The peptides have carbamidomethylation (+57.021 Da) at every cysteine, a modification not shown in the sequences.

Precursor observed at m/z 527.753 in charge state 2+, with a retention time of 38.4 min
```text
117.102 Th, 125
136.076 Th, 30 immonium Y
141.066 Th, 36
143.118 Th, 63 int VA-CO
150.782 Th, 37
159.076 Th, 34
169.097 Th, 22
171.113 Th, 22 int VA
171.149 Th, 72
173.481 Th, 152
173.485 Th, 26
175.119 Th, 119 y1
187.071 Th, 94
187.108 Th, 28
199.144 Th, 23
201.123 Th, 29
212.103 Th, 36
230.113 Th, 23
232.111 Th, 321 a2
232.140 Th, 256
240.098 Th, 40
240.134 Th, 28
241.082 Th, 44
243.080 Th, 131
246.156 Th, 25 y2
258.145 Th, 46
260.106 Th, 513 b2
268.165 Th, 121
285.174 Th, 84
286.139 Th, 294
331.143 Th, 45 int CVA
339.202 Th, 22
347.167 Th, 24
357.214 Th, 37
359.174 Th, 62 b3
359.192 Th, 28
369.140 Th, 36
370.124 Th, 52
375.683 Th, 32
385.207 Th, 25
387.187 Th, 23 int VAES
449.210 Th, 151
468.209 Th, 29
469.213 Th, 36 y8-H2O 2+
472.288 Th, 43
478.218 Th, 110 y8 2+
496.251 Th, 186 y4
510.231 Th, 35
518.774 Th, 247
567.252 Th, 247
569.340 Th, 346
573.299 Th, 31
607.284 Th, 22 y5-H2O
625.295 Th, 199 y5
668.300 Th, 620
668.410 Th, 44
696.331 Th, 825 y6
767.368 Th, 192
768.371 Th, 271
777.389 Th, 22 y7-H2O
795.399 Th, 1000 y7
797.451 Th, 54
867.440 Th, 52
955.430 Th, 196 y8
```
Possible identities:
1) VCVAESYAR (prob. 0.99)
Modified residues: only the fixed ones
Theoretical neutral mass: 1053.4913 Da
Observed mass: 1053.491 Da
Order not fixed by the main ion series: S6-Y7
Looks chimeric with: ADVVTGYDGR (2+, m/z 526.75): b2 187.071, y2 232.140, b3 286.139, y3 347.167, b4 385.207, y4 510.231, y5 567.252, y6 668.300, y7 767.368

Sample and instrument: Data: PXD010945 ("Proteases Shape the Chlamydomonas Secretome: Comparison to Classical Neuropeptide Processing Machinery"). organism=Chlamydomonas reinhardtii. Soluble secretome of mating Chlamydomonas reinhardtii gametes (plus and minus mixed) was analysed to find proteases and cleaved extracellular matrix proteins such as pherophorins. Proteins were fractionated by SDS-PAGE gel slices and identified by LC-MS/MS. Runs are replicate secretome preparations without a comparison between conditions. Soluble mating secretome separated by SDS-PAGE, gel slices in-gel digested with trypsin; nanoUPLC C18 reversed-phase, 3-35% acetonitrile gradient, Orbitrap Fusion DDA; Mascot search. Sample conditions: material: soluble secretome of mating gametes; extract: SDS-PAGE gel slice, tryptic digest. Protease used: trypsin. How were the spectra acquired? On Orbitrap Fusion, using HCD.